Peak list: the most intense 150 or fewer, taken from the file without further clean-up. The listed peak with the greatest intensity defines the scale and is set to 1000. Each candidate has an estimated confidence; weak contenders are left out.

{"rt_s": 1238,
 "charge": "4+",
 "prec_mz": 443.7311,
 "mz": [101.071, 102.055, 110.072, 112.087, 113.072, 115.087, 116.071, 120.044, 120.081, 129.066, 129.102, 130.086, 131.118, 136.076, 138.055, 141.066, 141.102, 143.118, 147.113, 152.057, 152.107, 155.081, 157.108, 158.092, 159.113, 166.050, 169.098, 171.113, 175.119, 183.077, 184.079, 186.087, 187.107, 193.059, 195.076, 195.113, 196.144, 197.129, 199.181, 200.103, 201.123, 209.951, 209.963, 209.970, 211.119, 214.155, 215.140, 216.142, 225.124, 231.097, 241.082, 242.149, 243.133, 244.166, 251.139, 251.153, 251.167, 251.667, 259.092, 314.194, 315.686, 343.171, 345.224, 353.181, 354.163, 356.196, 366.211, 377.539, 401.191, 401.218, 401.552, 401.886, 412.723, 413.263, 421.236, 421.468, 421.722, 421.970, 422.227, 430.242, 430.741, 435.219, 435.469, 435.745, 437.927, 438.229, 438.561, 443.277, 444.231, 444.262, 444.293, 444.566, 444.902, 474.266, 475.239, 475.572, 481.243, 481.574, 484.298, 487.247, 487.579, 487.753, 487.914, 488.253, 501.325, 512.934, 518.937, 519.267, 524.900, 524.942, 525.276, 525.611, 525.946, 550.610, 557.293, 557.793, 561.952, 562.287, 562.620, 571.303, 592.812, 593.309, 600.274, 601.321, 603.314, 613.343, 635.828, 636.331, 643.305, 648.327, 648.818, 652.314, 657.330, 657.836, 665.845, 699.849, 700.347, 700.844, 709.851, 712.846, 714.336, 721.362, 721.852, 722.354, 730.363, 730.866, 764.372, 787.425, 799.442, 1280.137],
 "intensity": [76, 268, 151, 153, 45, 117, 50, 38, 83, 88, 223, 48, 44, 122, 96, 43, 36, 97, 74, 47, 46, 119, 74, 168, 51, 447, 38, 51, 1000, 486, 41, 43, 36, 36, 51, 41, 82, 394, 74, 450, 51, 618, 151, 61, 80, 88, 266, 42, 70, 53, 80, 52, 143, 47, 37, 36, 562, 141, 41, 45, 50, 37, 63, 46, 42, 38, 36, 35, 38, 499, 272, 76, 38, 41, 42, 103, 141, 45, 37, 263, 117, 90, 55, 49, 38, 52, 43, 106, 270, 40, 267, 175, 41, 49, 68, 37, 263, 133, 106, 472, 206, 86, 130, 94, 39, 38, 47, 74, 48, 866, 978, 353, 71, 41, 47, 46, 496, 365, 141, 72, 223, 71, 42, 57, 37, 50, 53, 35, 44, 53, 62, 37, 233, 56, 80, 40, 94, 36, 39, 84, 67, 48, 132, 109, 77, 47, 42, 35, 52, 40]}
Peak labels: 175.119 is y1 | 501.325 is y4 | 251.167 is y4^2+ | 315.686 is y5^2+ | 366.211 is y6^2+ | 430.242 is y7^2+ | 377.539 is y9^3+ | 601.321 is y10^2+ | 401.218 is y10^3+ | 665.845 is y11^2+ | 730.363 is y12^2+ | 487.247 is y12^3+ | 524.942 is y13^3+ | 200.103 is b2 | 157.108 is y1-18 | 158.092 is y1-17 | 314.194 is y2-17 | 413.263 is y3-17 | 484.298 is y4-17 | 613.343 is y5-17 | 421.236 is y7-18^2+ | 557.293 is y9-17^2+ | 592.812 is y10-17^2+ | 657.330 is y11-17^2+ | 721.852 is y12-17^2+ | 183.077 is b2-17 | 143.118 is int(AV-28) | 171.113 is int(AV) | 214.155 is int(QL-28) | 215.140 is int(LE-28) | 225.124 is int(LE-18) | 231.097 is int(TE) | 241.082 is int(EE-18) | 242.149 is int(QL) | 243.133 is int(LE) | 259.092 is int(EE) | 343.171 is int(ARD) | 101.071 is immonium Q | 102.055 is immonium E | 112.087 is immonium R-17 | 184.079 is b2-17 iso1 | 216.142 is int(LE-28) iso1 | 251.667 is y4^2+ iso1 | 401.552 is y10^3+ iso1 | 401.886 is y10^3+ iso2 | 430.741 is y7^2+ iso1 | 487.579 is y12^3+ iso1 | 487.914 is y12^3+ iso2 | 488.253 is y12^3+ iso3 | 525.276 is y13^3+ iso1 | 525.611 is y13^3+ iso2 | 525.946 is y13^3+ iso3 | 557.793 is y9-17^2+ iso1 | 593.309 is y10-17^2+ iso1 | 657.836 is y11-17^2+ iso1 | 722.354 is y12-17^2+ iso1 | 730.866 is y12^2+ iso1
Candidate peptides: {"AQLEEARDQTEAVRR": "very high"}
Mods: none; Mass error: -1.1 ppm; Backbone bonds with an ion: 10 of 14; Measured neutral mass: 1770.895 Da; Stretches of unproven order: A1-Q2, R7-D8, A12-R14

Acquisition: The biological source of the sample is Macrostomum lignano. Experimental condition: strain: DV1. Enzymatic digestion was performed using trypsin. Which instrument and fragmentation? Q Exactive and HCD.